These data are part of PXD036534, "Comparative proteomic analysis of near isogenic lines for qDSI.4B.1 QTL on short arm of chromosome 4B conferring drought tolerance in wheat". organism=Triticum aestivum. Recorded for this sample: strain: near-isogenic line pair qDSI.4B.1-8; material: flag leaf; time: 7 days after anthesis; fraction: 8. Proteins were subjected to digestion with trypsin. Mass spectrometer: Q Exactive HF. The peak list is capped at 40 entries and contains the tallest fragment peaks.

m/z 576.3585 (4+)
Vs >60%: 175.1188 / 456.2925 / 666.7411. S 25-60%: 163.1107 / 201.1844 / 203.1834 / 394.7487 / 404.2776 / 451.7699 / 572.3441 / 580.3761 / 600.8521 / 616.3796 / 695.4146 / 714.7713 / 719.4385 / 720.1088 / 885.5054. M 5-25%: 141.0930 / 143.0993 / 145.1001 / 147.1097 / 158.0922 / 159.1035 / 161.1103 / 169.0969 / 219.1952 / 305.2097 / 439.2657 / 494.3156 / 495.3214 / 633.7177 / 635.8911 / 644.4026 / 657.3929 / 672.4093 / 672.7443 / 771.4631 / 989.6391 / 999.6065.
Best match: (+304.21)-VLRDNIQGITK(+304.21)PAIR (99%)
Modifications: an iTRAQ 8-plex tag on the N-terminus and an iTRAQ 8-plex tag on K11; Molecular formula: C88[13C]14H180N30[15N]2O27; Theoretical neutral mass: 2301.4106 Da; Precursor mass error: -2.5 ppm; Intensity explained: 60%
Annotation:
158.0922,y1-NH3
169.0969,internal PA
175.1188,y1
305.2097,whole tag
394.7487,b4^2
404.2776,b1
439.2657,y4-NH3
451.7699,b5^2
456.2925,y4
495.3214,y6^2
572.3441,b7^2
580.3761,y8^2
600.8521,b8^2
616.3796,b11^3
633.7177,y14^3
635.8911,y9-NH3^2
644.4026,y9^2
657.3929,b9^2
672.4093,b13^3
672.7443,b13^3 isotope
771.4631,b4-NH3
885.5054,b5-NH3
989.6391,y6
999.6065,b13-NH3^2